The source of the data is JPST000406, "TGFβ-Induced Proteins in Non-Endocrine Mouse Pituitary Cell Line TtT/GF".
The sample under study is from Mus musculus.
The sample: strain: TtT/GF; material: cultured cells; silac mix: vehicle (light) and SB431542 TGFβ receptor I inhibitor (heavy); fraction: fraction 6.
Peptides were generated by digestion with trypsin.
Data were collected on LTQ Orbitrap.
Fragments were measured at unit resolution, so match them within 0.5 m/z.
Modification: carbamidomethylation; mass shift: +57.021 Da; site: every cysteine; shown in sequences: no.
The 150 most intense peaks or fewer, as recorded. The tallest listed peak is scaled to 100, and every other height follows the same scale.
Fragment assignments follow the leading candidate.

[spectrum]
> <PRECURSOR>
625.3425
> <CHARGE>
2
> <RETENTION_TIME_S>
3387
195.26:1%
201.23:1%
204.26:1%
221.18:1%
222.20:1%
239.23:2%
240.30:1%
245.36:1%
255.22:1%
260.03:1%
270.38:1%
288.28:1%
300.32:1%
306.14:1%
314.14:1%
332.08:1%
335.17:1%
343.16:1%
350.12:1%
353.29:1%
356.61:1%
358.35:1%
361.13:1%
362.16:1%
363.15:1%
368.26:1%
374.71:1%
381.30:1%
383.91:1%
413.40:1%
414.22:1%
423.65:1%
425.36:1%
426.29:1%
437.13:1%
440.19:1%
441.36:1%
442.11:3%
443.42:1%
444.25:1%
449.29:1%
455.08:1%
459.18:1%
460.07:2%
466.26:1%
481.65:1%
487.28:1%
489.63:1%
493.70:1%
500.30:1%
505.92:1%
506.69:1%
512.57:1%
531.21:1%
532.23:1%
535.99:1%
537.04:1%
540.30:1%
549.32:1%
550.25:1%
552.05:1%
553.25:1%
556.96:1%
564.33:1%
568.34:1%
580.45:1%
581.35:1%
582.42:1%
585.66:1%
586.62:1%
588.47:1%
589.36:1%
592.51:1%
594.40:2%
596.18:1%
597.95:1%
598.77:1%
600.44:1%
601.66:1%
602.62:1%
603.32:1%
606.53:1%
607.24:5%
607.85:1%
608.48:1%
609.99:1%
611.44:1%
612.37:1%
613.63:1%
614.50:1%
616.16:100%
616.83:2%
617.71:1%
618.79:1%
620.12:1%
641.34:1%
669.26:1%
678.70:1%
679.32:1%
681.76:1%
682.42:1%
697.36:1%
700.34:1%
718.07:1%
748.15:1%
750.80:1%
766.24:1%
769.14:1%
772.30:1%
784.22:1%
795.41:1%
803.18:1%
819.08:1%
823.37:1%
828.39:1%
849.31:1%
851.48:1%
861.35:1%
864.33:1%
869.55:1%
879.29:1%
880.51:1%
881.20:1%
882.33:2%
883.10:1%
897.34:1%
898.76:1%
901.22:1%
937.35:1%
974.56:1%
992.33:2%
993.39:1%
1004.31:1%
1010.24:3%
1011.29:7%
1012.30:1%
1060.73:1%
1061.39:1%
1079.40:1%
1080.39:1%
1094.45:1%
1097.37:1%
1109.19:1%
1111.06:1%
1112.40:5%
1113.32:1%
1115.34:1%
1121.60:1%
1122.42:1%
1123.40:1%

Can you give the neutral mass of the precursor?
1248.670 Da, i.e. (m/z − 1.00728) × 2.

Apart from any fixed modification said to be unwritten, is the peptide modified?
Yes, the peptide carries a heavy SILAC label on K11.

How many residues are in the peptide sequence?
11 residues in total.

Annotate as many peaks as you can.
882.33 y8, 442.11 y8++, 1011.29 y9 +E, 1112.40 y10 +T, 239.23 b2 +HT, 1010.24 b9, 616.16 precursor-H2O++, 1012.30 y9 isotope, 1113.32 y10 isotope

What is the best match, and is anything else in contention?
HTESLESLLSK[+6.0201], probability 0.99

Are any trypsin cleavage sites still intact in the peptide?
It has none.

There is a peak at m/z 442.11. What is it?
m/z 442.11 represents y8++, namely the last 8 residues (SLESLLSK), charge 2+.

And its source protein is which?
Cytoskeleton-associated protein 4 (Ckap4, Q8BMK4), residues 410 to 420.

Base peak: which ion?
The identity of the m/z 616.16 peak is precursor-H2O++: the whole peptide after loss of water.